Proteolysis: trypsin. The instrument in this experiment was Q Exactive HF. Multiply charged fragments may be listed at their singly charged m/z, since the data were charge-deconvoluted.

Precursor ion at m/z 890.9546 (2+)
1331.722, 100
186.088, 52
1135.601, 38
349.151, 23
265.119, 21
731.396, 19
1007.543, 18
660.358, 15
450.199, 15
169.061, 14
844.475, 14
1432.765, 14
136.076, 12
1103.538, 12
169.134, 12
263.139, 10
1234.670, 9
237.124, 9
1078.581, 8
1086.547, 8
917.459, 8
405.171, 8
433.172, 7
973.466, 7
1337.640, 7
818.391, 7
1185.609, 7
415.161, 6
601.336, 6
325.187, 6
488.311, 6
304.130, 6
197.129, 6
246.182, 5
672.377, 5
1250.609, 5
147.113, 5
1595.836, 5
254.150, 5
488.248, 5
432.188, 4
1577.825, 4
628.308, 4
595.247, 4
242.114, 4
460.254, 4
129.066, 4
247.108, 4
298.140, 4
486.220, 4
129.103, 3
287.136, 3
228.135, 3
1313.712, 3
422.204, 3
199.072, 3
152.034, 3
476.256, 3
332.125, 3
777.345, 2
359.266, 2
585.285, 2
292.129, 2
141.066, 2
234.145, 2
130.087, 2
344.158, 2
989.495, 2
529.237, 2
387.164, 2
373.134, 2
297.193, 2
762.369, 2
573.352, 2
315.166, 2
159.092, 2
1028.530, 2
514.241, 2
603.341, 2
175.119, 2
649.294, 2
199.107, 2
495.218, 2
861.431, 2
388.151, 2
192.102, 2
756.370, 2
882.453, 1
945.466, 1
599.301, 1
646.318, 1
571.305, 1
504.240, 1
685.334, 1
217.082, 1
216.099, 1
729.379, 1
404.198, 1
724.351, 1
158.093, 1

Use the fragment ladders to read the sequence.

The neutral mass of the precursor (m/z 890.9546, 2+) is 1779.895 Da.

y ions, from the C-terminus, starting at water plus a proton (19.018):
y1 147.113: +128.095 = K
y2 246.182: +99.069 = V
y3 359.266: +113.084 = L/I
y4 488.311: +129.045 = E
y5 603.341: +115.030 = D
y6 660.358: +57.017 = G
y7 731.396: +71.038 = A
y8 844.475: +113.079 = L/I
y9 1007.543: +163.068 = Y
y10 1078.581: +71.038 = A
y11 1135.601: +57.020 = G
y12 1234.670: +99.069 = V
y13 1331.722: +97.052 = P
y14 1432.765: +101.043 = T
y15 1595.836: +163.071 = Y
Last y -> MH+ (whole peptide): 185.07 = a gap that could be A + N, or G + Q

Start at 1.007 (a proton) and follow the b series from the N-terminus:
b2 186.088: +185.081 = a gap that could be A + N, or G + Q
b3 349.151: +163.063 = Y
b4 450.199: +101.048 = T
b6 646.318: +196.119 = a gap that could be P + V

Sequence with mass gaps: [gap 185.081]YTPVGAYLAGDELVK. L = Leu or Ile.

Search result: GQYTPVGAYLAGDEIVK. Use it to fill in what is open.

- GQ: calculated 185.080, observed 185.081
Its calculated mass is 1779.904 Da, and the precursor gives 1779.895.

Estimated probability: 0.99
Ion assignments: 1331.72 -> y13, 186.09 -> b2, 1135.60 -> y11, 349.15 -> b3, 265.12 -> int(YT), 731.40 -> y7, 1007.54 -> y9, 660.36 -> y6, 450.20 -> b4, 169.06 -> b2-17, 844.48 -> y8, 1432.77 -> y14, 136.08 -> immonium Y, 169.13 -> int(PV-28), 1234.67 -> y12, 237.12 -> int(YT-28), 1078.58 -> y10, 433.17 -> b4-17, 601.34 -> int(PVGAYL), 325.19 -> int(PVGA), 488.31 -> y4, 197.13 -> int(PV), 246.18 -> y2, 147.11 -> y1, 1595.84 -> y15, 254.15 -> int(PVG), 488.25 -> int(PVGAY), 432.19 -> b4-18, 1577.83 -> y15-18, 628.31 -> b6-18, 129.07 -> int(GA), 247.11 -> int(YT-18), 129.10 -> y1-18, 228.14 -> int(VGA), 1313.71 -> y13-18, 422.20 -> a4, 332.13 -> b3-17, 359.27 -> y3, 292.13 -> int(QY), 130.09 -> y1-17, 529.24 -> b5-18, 373.13 -> int(AGDE), 603.34 -> y5, 199.11 -> int(TP), 756.37 -> b8-18, 882.45 -> p-17^2+, 646.32 -> b6, 685.33 -> b7-18, 158.09 -> a2